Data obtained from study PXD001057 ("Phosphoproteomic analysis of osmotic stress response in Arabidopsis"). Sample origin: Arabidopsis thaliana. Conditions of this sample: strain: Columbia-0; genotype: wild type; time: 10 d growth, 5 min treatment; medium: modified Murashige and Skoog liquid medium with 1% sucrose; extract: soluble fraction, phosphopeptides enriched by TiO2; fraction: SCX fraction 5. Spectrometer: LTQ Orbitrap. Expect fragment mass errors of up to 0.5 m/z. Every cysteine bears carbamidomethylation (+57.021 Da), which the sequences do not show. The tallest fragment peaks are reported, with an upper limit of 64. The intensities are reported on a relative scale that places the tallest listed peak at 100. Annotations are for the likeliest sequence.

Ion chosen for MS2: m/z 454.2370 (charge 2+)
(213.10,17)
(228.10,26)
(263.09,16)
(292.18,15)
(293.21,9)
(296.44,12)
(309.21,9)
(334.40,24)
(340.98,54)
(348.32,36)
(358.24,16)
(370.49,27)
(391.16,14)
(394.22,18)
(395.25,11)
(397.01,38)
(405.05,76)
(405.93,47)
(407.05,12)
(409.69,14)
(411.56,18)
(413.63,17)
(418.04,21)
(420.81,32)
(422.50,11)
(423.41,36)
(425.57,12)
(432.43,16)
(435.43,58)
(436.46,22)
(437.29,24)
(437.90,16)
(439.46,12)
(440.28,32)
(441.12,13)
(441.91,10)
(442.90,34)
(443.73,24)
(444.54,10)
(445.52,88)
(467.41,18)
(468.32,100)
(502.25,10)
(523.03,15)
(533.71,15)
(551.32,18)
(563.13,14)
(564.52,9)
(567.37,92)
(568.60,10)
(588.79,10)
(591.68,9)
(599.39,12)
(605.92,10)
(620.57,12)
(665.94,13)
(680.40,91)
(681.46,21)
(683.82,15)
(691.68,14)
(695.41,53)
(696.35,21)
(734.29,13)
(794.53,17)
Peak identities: 228.10 [b2], 340.98 [y6++ or b3], 405.05 [precursor-H3PO4++], 440.28 [b4], 441.12 [b4 13C], 445.52 [precursor-H2O++], 468.32 [y4], 567.37 [y5], 680.40 [y6], 681.46 [y6 13C], 794.53 [y7]
Top hit: LNLVGS[Phospho]PK (very likely, 95%)
Molecular formula: C37H67N10O14P
Error: +2.1 ppm
Share of listed intensity explained: 38%
Precursor neutral mass: 906.459 Da